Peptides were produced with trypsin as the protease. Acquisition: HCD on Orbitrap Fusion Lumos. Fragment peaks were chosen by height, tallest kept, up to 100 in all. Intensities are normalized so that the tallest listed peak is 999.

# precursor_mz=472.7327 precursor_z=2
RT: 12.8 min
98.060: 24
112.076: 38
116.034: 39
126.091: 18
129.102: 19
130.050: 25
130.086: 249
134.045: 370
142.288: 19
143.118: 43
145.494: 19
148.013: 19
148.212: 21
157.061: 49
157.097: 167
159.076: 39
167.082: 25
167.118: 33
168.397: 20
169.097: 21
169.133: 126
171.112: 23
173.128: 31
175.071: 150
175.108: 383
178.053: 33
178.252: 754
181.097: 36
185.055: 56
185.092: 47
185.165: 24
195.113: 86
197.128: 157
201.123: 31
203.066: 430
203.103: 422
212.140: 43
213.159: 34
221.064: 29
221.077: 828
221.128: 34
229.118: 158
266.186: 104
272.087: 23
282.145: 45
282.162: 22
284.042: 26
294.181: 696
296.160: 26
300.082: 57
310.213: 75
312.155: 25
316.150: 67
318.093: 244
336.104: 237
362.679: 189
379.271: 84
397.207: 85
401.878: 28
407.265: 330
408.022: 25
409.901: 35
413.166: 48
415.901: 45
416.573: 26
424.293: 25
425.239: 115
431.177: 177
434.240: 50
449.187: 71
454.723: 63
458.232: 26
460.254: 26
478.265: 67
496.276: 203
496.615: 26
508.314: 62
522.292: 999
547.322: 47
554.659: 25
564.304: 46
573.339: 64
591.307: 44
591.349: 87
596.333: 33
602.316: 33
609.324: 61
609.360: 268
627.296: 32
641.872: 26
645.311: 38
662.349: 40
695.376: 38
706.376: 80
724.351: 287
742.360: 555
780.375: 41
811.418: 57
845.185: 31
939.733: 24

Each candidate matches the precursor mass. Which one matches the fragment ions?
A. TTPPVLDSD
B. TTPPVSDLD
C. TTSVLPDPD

The answer is A, TTPPVLDSD.

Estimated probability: 99%
Annotated peaks:
y1-H2O	116.034
y1	134.045
int. PP-CO	167.118
int. PV-CO	169.133
a2	175.108
b2-H2O	185.092
int. VL-CO	185.165
int. PP	195.113
int. PV	197.128
int. LD-CO	201.123
y2-H2O	203.066
b2	203.103
int. VL	213.159
y2	221.077
int. LD	229.118
b3-H2O	282.145
int. PPV	294.181
int. TPP	296.160
int. PVL	310.213
int. LDS	316.150
y3-H2O	318.093
y3	336.104
b4	397.207
int. PPVL	407.265
int. PVLD	425.239
y4-H2O	431.177
y4	449.187
b5-H2O	478.265
b5	496.276
int. PPVLD	522.292
b6-H2O	591.349
int. PPVLDS	609.324
b6	609.360
y6-H2O	627.296
y6	645.311
b7-H2O	706.376
y7-H2O	724.351
y7	742.360
b8	811.418